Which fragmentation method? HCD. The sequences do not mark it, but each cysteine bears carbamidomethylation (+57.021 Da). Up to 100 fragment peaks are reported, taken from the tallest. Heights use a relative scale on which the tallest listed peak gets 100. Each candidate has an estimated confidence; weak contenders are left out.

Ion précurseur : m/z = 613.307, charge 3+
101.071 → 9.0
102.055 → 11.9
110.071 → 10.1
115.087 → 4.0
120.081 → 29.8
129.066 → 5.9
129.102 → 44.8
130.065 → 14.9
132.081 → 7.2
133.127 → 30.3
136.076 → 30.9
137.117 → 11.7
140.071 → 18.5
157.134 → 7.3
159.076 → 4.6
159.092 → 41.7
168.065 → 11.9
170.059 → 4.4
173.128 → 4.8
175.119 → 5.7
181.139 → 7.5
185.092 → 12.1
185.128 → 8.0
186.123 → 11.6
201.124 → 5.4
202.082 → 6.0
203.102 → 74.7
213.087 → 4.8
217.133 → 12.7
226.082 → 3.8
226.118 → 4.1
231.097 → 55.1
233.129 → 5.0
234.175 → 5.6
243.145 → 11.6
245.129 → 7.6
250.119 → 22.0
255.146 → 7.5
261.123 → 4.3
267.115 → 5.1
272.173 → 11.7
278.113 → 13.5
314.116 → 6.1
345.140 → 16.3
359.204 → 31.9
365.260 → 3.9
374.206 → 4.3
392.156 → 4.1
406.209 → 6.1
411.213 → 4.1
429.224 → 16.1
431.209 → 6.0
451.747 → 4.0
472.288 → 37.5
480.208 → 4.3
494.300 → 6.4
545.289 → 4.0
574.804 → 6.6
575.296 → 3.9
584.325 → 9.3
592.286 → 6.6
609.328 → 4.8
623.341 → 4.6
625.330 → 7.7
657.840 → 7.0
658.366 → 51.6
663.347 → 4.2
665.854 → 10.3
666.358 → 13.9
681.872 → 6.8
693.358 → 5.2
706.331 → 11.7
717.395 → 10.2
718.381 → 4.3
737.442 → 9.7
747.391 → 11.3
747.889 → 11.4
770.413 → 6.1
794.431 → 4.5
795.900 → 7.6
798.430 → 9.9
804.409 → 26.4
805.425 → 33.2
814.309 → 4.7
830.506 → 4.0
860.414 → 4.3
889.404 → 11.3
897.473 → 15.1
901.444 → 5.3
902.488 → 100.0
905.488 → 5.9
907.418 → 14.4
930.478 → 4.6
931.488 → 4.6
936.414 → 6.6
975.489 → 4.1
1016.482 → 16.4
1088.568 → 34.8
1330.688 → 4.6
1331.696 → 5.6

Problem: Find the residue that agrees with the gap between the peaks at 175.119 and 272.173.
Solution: The match is proline (P): gap 97.054, residue mass 97.053.

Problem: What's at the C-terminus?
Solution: It is arginine (R).

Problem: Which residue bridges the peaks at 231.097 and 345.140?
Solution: Subtraction gives 114.043, which matches the residue mass of asparagine (N) (114.043).

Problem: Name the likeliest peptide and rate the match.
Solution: TENYGGKWPFWLSPR [firm, 99%]

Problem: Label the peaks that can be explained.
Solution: 902.488 y7; 203.102 a2; 231.097 b2; 658.366 y5; 159.092 Imm-W; 472.288 y4; 1088.568 y8; 359.204 y3; 136.076 Imm-Y; 120.081 Imm-F; 804.409 y13(2+); 250.119 NY-CO internal; 345.140 b3; 429.224 GGKW internal; 666.358 y11(2+) isotope; 278.113 NY internal; 217.133 PF-CO internal; 185.092 SP internal; 102.055 Imm-E; 272.173 y2; 186.123 GK internal; 243.145 GGK internal; 747.889 y12(2+) isotope; 747.391 y12(2+); 665.854 y11(2+); 245.129 PF internal; 795.900 y13-NH3(2+); 255.146 y2-NH3; 936.414 b8; 406.209 YGGK internal; 431.209 WPF internal; 175.119 y1; 201.124 LS internal; 213.087 b2-H2O; 173.128 LS-CO internal; 860.414 y14-NH3(2+); 392.156 NYGG internal; 451.747 y7(2+)

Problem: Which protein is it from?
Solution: Threonine--tRNA ligase 1, cytoplasmic (TARS1, P26639), residues 605 to 619.

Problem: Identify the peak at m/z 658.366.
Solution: Ion: y5. m/z: 658.366. Corresponds to the last 5 residues (WLSPR), charge 1+.